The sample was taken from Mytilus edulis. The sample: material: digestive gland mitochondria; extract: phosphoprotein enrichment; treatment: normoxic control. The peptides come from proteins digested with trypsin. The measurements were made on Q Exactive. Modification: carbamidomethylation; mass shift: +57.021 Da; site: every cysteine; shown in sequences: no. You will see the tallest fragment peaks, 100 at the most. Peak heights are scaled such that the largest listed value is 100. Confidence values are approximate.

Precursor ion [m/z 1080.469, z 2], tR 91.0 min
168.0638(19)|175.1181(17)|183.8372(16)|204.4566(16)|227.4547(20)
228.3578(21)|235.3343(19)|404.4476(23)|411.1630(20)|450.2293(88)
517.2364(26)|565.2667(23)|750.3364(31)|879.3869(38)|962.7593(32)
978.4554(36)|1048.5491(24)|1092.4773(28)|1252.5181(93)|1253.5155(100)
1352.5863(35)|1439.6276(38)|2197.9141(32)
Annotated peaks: y1 (175.12), y4 (450.23), y5 (565.27), y7 (750.34), y8 (879.39), y9 (978.46), y11 (1253.52), y12 (1352.59), y13 (1439.63)
Peptide call: IFDPTM[Oxidation]SVCN[Deamidated]VENADSSTR (very high, 98%)
Elemental formula: C87H138N24O36S2 | Bond coverage: 9 of 18 | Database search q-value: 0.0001 | Protein's organism: Mytilus edulis | Observed mass: 2158.923 Da | Stretches of unproven order: I1-M6, C9-N10, N13-A14, S16-T18